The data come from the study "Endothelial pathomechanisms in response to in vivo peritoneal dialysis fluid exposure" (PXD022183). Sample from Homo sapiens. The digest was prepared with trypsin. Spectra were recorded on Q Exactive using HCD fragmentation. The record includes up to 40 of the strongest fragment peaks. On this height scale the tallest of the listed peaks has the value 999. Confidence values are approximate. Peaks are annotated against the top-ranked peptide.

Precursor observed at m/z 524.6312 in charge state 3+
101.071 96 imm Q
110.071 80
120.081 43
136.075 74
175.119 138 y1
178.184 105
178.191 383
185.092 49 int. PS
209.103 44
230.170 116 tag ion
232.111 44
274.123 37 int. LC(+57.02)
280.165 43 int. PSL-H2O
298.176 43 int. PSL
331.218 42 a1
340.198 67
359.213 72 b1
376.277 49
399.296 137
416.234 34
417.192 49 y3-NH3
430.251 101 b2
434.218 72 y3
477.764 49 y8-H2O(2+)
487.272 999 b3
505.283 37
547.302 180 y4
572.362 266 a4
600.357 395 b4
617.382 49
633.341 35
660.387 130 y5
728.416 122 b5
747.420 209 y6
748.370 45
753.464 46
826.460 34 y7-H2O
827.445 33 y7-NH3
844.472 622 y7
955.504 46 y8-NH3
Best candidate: (+229.16)-EAGIQPSLLC(+57.02)VR
Conf.: 0.99
Elemental formula: C65[13C]4H119N18[15N]O20S; Theoretical neutral mass: 1570.8704 Da; Error: +0.9 ppm; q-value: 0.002; Protein's organism: Homo sapiens; Precursor neutral mass: 1570.872 Da; Order not shown by the fragments: C10-V11